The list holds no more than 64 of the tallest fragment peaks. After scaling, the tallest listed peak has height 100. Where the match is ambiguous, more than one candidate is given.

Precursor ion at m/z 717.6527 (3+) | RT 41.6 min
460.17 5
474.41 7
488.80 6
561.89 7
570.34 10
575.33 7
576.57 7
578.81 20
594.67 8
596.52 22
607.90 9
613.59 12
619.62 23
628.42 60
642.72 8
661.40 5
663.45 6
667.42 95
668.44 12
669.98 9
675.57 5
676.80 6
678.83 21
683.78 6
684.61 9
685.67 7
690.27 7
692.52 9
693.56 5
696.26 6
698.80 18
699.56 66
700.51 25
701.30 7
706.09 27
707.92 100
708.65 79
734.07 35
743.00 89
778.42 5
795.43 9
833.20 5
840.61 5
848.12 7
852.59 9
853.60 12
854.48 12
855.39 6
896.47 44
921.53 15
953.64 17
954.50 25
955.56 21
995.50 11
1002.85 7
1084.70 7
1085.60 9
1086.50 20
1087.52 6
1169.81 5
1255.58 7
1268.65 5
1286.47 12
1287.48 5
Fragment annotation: y4 = 570.34; y6 +QP = 795.43; y8 +VT = 995.50; b10(2+) = 578.81; b11 +V = 1255.58; b12(2+) +T = 678.83; b15(2+) +QPI = 848.12; y6-17 = 778.42; b12-18(2+) = 669.98; b11-18(2+) or y10-18(2+) = 619.62; y10(2+) or b11(2+) = 628.42; y5 or b6 = 667.42; b13-18(2+) or y12-18(2+) = 734.07; y12(2+) or b13(2+) = 743.00; y7 or b8 = 896.47; y15(2+) or b16(2+) = 921.53
Peptide call: N[Deamidated]GHNENDNPYVTQPIM[Oxidation]YK
Estimated confidence: 70%
Close rivals: NGHNENDN[Deamidated]PYVTQPIM[Oxidation]YK (confidence 10%); NGHNEN[Deamidated]DNPYVTQPIM[Oxidation]YK (confidence 5%); NGHN[Deamidated]ENDNPYVTQPIM[Oxidation]YK (confidence 5%)

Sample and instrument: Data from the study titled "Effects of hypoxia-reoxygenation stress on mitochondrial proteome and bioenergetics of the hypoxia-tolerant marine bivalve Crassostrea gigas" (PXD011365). Organism of origin: Magallana gigas. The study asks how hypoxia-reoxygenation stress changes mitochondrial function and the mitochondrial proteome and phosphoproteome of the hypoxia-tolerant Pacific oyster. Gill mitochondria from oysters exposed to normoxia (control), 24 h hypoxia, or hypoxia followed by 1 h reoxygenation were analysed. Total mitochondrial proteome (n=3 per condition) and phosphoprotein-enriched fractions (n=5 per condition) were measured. Sample conditions: material: gill mitochondria. Enzymatic digestion was performed using trypsin. Fragmentation was done with CID. Low-resolution MS/MS; allow 0.5 m/z on fragment masses.